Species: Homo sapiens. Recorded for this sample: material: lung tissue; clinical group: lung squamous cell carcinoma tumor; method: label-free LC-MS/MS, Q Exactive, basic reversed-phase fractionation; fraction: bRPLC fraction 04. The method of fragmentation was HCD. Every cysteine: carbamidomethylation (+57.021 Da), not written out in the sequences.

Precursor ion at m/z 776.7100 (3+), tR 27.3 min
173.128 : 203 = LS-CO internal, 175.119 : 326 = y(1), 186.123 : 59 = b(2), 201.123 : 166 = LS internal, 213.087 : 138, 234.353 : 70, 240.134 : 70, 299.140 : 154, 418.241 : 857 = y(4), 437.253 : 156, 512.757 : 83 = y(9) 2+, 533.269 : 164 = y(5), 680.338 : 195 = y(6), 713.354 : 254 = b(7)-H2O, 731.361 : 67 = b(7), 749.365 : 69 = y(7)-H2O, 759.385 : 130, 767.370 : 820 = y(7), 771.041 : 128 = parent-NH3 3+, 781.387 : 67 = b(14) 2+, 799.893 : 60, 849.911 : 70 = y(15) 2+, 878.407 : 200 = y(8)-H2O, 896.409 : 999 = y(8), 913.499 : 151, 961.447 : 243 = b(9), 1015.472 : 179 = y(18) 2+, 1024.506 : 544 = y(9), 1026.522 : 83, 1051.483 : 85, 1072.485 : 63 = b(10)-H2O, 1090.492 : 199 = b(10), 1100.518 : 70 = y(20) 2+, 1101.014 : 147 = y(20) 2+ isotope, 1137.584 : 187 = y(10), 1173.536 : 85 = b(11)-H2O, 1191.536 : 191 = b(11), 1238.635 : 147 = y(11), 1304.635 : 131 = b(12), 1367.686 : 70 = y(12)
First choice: KGLSEDTTEETLKESFDGSVR
Probability correct: 99%
PTMs: none; Chemical formula: C97H158N26O40; Precursor error: -2.0 ppm; Bond coverage: 15 of 20; Protein: Nucleolin (NCL, P19338); Position in protein: 577-597; Organism: Homo sapiens; Measured neutral mass: 2327.108 Da; Residues whose order the peaks leave open: S4-D6, T8-E9, G18-V20